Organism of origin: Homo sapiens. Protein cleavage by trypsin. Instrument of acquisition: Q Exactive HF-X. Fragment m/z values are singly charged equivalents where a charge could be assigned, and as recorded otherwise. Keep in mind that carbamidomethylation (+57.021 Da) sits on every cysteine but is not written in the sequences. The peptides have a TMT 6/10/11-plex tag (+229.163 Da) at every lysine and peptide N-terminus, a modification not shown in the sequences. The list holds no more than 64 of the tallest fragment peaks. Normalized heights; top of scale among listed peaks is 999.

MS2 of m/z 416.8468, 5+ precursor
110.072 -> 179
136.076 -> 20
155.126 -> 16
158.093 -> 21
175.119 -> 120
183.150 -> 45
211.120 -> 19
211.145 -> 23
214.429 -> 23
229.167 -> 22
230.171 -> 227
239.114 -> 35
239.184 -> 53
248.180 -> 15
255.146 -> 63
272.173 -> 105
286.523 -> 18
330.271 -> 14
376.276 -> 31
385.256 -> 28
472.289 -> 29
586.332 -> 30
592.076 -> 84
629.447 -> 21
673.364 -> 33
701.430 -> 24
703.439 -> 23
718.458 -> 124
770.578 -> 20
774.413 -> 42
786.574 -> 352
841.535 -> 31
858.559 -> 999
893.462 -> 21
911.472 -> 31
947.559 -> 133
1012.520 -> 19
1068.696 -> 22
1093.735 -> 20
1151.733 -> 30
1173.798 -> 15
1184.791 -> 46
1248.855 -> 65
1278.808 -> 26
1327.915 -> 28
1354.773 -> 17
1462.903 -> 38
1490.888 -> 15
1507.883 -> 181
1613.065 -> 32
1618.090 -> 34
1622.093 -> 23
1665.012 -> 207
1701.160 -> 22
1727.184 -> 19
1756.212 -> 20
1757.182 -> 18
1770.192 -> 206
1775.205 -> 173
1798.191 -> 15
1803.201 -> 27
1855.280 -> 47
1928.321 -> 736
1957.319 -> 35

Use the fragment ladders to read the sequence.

From precursor m/z 416.8468 and charge 5+, the neutral mass comes to 2079.198 Da.

In the y series, reading runs from the C-terminus and begins at water plus a proton (19.018):
y1 175.119: +156.101 = R
y2 272.173: +97.054 = P
y3 385.256: +113.083 = L/I
y4 472.289: +87.033 = S
y5 586.332: +114.043 = N
y6 673.364: +87.032 = S
y7 774.413: +101.049 = T
y8 911.472: +137.059 = H
y9 1012.520: +101.048 = T
From the final y ion to the full peptide (MH+): 1067.68 = a gap of unknown composition

b ions read from the N-terminal end; the starting point is a proton (1.007):
b ion 858.559: +857.552 = a gap of unknown composition
b ion 1068.696: +210.137 = a mass that would fit L/I + P

From these steps alone: {857.552}{210.137}THTSNSLPR. I and L are not distinguished.

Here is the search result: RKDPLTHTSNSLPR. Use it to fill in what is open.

857.552 Da is [+229.1629]-RK[+229.1629]D, whose residues add up to 857.549.
210.137 Da is PL, whose residues add up to 210.137.
Calculated mass 2079.195 Da; observed 2079.198 Da.

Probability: 99%
Labelled peaks:
mz,ion
858.559,b3
230.171,intact tag
110.072,H immonium
175.119,y1
272.173,y2
255.146,y2-NH3
774.413,y7
673.364,y6
911.472,y8
841.535,b3-NH3
586.332,y5
1151.733,b6-H2O
472.289,y4
385.256,y3
1068.696,b5
158.093,y1-NH3
893.462,y8-H2O
1012.520,y9